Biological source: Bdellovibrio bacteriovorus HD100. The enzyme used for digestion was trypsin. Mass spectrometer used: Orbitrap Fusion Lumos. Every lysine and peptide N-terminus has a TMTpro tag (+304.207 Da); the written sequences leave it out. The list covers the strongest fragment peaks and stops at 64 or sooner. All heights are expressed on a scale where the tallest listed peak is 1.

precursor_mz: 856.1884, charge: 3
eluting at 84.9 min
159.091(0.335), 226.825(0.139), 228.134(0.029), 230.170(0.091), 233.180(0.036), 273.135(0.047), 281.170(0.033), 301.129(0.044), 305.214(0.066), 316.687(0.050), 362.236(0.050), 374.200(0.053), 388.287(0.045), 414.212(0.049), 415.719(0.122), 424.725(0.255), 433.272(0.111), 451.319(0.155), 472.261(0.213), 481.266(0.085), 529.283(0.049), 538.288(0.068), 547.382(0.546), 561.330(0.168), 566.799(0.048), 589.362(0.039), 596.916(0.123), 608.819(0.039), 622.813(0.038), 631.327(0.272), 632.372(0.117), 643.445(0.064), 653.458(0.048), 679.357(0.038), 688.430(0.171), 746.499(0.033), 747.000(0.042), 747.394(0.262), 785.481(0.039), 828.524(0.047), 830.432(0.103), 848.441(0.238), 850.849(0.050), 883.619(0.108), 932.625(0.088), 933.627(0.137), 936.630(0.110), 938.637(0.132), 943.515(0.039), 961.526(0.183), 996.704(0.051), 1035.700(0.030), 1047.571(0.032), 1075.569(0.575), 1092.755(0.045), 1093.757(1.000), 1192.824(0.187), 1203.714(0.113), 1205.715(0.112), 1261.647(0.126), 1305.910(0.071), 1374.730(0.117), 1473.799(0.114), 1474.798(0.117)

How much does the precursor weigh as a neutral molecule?
2565.543 Da, i.e. (m/z − 1.00728) × 3.

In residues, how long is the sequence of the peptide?
A total of 15 residues.

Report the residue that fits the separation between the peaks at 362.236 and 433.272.
The interval measures 71.036 and matches alanine (A), residue mass 71.037.

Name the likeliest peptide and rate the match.
GAQADTLNWLVPLKK, 99%

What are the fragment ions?
451.32: y1; 883.62: y2; 996.70: y3; 1093.76: y4; 547.38: y4++; 1192.82: y5; 596.92: y5++; 1305.91: y6; 653.46: y6++; 746.50: y7++; 362.24: b1; 433.27: b2; 561.33: b3; 632.37: b4; 747.39: b5; 848.44: b6; 961.53: b7; 1075.57: b8; 1261.65: b9; 1374.73: b10; 1473.80: b11; 830.43: b6-H2O; 943.52: b7-H2O; 1047.57: a8; 228.13: LN internal; 273.14: NW-CO internal; 301.13: NW internal; 414.21: LNW internal; 643.45: PLK internal; 159.09: imm W; 305.21: whole tag; 747.00: y7++ 13C; 1474.80: b11 13C